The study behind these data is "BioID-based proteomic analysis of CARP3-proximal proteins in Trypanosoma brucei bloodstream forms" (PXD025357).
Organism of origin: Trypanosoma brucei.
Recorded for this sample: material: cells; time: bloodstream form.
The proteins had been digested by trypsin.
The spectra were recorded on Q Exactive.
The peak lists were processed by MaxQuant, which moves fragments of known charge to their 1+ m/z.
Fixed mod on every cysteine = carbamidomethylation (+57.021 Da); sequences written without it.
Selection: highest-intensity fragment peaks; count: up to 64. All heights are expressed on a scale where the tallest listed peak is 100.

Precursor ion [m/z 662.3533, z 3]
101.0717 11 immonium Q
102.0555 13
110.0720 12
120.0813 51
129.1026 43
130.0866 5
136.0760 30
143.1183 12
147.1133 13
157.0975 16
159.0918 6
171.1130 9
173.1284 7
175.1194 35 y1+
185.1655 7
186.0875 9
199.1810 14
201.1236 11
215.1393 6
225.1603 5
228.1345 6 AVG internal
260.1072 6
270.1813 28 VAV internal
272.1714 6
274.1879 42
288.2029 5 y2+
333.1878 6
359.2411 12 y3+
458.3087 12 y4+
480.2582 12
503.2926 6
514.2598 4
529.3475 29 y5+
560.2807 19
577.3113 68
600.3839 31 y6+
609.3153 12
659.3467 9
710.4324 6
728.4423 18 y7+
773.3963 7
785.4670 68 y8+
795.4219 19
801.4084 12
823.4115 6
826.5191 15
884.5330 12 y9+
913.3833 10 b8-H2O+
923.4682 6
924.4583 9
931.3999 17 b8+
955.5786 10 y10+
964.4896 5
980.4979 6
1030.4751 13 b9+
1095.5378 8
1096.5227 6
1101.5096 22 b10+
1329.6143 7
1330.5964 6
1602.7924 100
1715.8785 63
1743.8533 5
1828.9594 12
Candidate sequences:
#1 DKLQDDDTVAVGQAAVAIR | 90%
Modified residues: none
Formula: C83H141N25O31
Mass error: +7.8 ppm
Share of listed intensity explained: 31%